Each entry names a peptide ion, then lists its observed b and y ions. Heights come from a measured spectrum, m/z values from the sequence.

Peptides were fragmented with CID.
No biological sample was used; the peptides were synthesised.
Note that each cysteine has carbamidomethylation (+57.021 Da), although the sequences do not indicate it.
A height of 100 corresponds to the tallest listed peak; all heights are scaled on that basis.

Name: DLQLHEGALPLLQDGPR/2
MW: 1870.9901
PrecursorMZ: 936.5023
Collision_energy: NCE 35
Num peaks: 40
272.172 1 y2
329.193 28 y3
357.177 6 b3
432.714 1 b8++
444.220 3 y4
448.253 1 y8++
470.261 4 b4
537.783 1 b10++
540.314 1 y10++
568.825 1 y11++
572.279 6 y5
594.325 1 b11++
607.320 15 b5
633.346 1 y12++
685.363 7 y6
701.875 29 y13++
714.896 1 b13++
736.362 34 b6
758.418 11 y14++
793.384 8 b7
798.447 2 y7
800.920 1 b15++
822.447 4 y15++
849.446 1 b16++
864.421 32 b8
878.989 18 y16++
895.500 100 y8
977.505 53 b9
1008.584 29 y9
1074.558 3 b10
1079.621 11 y10
1136.642 61 y11
1187.642 5 b11
1265.685 40 y12
1300.726 5 b12
1402.744 22 y13
1428.785 4 b13
1515.828 3 y14
1543.812 31 b14
1600.833 1 b15

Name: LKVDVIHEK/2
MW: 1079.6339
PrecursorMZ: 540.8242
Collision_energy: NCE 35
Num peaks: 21
242.186 20 b2
276.155 5 y2
278.179 1 b5++
313.187 2 y5++
341.255 12 b3
370.701 1 y6++
403.250 2 b7++
413.214 10 y3
420.235 3 y7++
456.282 10 b4
467.771 4 b8++
484.282 26 y8++
526.298 14 y4
555.350 5 b5
625.367 16 y5
668.434 9 b6
740.394 36 y6
805.493 14 b7
839.462 100 y7
934.536 11 b8
967.557 1 y8

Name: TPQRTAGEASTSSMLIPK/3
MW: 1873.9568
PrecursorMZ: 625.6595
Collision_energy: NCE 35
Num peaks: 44
199.108 3 b2
242.137 1 b4++
244.166 32 y2
301.191 1 y5++
327.166 2 b3
328.180 2 b6++
357.250 15 y3
388.223 1 y7++
421.212 10 b8++
438.747 4 y8++
456.730 20 b9++
470.334 5 y4
482.263 7 y9++
483.267 5 b4
500.246 9 b10++
517.781 4 y10++
550.770 53 b11++
582.302 5 y11++
584.315 6 b5
594.286 13 b12++
601.374 10 y5
610.813 11 y12++
646.332 2 y13++
655.352 7 b6
688.406 17 y6
696.856 2 y14++
703.322 4 b14++
712.374 3 b7
759.865 40 b15++
775.438 26 y7
816.406 100 b16++
838.935 5 y16++
841.416 7 b8
864.933 3 b17++
876.486 13 y8
887.462 2 y17++
912.453 7 b9
963.518 13 y9
999.485 2 b10
1034.555 2 y10
1100.533 1 b11
1163.598 1 y11
1220.619 1 y12
1274.597 1 b13

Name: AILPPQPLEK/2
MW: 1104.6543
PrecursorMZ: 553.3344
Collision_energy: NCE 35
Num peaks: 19
185.128 11 b2
276.155 1 y2
298.213 27 b3
356.205 1 y6++
389.239 1 y3
395.265 1 b4
404.732 100 y7++
461.274 62 y8++
486.292 3 y4
492.318 1 b5
517.816 1 y9++
614.351 1 y5
620.377 2 b6
711.404 4 y6
717.429 1 b7
808.456 79 y7
830.513 1 b8
921.540 6 y8
959.556 3 b9